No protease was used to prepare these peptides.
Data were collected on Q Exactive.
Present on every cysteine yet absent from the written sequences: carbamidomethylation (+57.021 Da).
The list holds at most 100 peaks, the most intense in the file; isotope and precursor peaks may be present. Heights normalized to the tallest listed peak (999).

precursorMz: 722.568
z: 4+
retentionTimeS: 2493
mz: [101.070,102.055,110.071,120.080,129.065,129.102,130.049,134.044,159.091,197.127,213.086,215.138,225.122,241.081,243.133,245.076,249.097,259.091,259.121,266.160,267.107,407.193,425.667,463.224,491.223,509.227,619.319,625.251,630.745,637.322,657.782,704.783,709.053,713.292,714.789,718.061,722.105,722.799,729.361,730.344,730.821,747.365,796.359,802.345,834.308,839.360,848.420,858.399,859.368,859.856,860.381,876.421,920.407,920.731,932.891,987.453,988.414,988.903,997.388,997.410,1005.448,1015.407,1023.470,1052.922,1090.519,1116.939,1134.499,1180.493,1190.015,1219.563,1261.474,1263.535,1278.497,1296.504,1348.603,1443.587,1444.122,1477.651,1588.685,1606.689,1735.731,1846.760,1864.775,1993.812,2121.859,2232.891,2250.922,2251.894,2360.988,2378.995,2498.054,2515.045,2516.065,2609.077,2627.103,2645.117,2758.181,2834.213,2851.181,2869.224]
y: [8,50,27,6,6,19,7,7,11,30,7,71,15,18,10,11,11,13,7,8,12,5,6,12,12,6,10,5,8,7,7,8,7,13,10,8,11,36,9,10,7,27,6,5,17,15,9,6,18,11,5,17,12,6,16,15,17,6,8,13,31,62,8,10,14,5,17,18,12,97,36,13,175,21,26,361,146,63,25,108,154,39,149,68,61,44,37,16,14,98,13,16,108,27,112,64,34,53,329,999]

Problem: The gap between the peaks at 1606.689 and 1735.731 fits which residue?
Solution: The gap is 129.042, which matches glutamate (E), residue mass 129.043.

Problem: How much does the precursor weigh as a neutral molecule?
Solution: The neutral mass is 2886.243 Da, from (m/z − 1.00728) × 4.

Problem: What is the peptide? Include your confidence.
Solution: ELEHKQEEEEEEEERLSREWED [near certain]

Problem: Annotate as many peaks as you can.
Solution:
134.044: y1
1090.519: y8
1219.563: y9
407.193: y9^3+
1348.603: y10
1477.651: y11
1606.689: y12
1735.731: y13
1864.775: y14
932.891: y14^2+
1993.812: y15
997.410: y15^2+
2250.922: y17
2378.995: y18
1190.015: y18^2+
2516.065: y19
839.360: y19^3+
2645.117: y20
2758.181: y21
243.133: b2
509.227: b4
637.322: b5
1023.470: b8
245.076: y2-18
730.821: y11-17^2+
1588.685: y12-18
859.368: y13-18^2+
859.856: y13-17^2+
1846.760: y14-18
988.414: y15-18^2+
988.903: y15-17^2+
1052.922: y16-18^2+
2232.891: y17-18
2360.988: y18-18
2498.054: y19-18
2627.103: y20-18
225.122: b2-18
491.223: b4-18
619.319: b5-18
747.365: b6-18
876.421: b7-18
1005.448: b8-18
1134.499: b9-18
1263.535: b10-18
102.055: a1
215.138: a2
718.061: p-18^4+
1444.122: p^2+
241.081: internal-EE-18
249.097: internal-EH-18
259.091: internal-EE
266.160: internal-HK
267.107: internal-EH
101.070: Imm-Q
110.071: Imm-H
159.091: Imm-W

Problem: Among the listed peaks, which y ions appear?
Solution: y1, y8, y9, y10, y11, y12, y13, y14, y15, y17, y18, y19, y20 and y21.

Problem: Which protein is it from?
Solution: Chromogranin-A (Chga, P26339, Mus musculus), residues 334 to 355.

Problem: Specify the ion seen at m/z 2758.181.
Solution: That peak, m/z 2758.181, is y21: the last 21 residues (LEHKQEEEEEEEERLSREWED), charge 1+.